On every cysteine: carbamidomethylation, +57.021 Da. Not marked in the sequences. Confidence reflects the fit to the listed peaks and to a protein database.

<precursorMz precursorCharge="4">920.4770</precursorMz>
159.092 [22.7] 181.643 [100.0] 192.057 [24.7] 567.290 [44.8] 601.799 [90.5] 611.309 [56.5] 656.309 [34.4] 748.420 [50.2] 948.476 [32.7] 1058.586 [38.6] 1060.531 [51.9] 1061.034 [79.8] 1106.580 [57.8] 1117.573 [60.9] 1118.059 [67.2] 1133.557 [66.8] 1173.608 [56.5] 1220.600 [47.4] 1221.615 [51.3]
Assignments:
601.799: b11-18(2+)
1061.034: y18(2+) isotope
1133.557: b10
1106.580: y9
1173.608: y20(2+)
1060.531: y18(2+)
1221.615: b22-17(2+)
748.420: y6
1220.600: b11
567.290: b10(2+)
948.476: b8
159.092: imm W
Call: PVDLHTVWANSIILSADVNHLYNPNFPEVYLK (60%)

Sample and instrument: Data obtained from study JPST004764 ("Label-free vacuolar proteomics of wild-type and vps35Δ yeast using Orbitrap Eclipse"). Species sampled: Saccharomyces cerevisiae. Proteolysis: trypsin. Fragment spectra were generated by HCD and measured on Orbitrap Eclipse.